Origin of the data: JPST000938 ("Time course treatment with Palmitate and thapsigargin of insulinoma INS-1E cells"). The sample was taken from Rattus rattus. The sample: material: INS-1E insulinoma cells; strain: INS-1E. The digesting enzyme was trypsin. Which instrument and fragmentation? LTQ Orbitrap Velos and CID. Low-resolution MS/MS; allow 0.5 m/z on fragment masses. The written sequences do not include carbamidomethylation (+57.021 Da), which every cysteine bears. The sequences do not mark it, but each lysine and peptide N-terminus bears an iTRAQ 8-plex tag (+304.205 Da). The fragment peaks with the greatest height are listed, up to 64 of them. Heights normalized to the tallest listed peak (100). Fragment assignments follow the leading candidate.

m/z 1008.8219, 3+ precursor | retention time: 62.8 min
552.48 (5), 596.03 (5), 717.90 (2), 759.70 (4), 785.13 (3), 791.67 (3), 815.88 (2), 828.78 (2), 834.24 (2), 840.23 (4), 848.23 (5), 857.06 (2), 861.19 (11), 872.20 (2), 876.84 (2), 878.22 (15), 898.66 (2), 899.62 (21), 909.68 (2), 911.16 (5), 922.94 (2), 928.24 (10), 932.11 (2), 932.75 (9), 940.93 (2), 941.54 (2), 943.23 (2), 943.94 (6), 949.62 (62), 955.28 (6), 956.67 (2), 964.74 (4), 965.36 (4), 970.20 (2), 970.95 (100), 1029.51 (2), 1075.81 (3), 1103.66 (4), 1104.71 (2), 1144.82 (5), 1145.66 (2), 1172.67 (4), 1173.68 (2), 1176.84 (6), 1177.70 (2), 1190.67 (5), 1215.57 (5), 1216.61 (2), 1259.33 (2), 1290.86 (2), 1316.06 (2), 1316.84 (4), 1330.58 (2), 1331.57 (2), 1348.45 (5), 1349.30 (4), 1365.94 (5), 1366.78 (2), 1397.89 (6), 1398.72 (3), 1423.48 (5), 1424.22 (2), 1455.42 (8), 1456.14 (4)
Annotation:
861.19,b20(3+) or y15-NH3(2+)
970.95,b23(3+)
1103.66,b7
1104.71,b7 M+1
1172.67,b8-H2O
1176.84,b18(2+)
1190.67,b8
1290.86,b20(2+)
1330.58,y12
1331.57,y12 M+1
1397.89,b22(2+)
1455.42,b23(2+)
Likeliest peptide: RLQQGSESPM(ox)M(ox)IGELRSDLDDVDP
Estimated confidence: high
Mods: oxidation on M10 and oxidation on M11
Precursor error: -1.5 ppm
Backbone bonds with an ion: 7 of 23
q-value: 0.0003
Neutral mass: 3023.444 Da
Order taken from the database: R1-E7, P9-I12, G13-D18, L19-D20, D21-V22